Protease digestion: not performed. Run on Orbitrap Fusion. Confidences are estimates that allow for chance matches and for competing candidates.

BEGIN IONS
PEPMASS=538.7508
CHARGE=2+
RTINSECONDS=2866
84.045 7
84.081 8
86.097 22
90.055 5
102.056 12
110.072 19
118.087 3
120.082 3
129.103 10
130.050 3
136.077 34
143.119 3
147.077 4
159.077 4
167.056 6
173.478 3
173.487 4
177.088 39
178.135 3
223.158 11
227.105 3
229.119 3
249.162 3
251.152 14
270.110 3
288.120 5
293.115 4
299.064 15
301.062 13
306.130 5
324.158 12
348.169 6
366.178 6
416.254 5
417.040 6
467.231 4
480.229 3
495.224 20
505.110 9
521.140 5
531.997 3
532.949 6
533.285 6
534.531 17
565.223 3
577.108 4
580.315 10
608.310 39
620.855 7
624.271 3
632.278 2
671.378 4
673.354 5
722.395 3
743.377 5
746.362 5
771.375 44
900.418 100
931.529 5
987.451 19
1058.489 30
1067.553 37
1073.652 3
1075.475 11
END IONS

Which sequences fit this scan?
HIDELYESA
Confidence: 99%
Close rivals: none close

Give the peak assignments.
90.055  y1
177.088  y2
306.130  y3
251.152  b2
366.178  b3
495.224  b4
608.310  b5
771.375  b6
900.418  b7
987.451  b8
159.077  y2-H2O
288.120  y3-H2O
348.169  b3-H2O
223.158  a2
467.231  a4
580.315  a5
743.377  a6
229.119  int ID
293.115  int YE
84.045  E-H2O immonium
86.097  L/I immonium
102.056  E immonium
110.072  H immonium
136.077  Y immonium

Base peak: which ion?
m/z 900.418 represents b7, namely the first 7 residues (HIDELYE), charge 1+.

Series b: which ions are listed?
b2, b3, b4, b5, b6, b7 and b8.

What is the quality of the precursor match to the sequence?
Computed m/z 538.7484, giving +4.5 ppm error.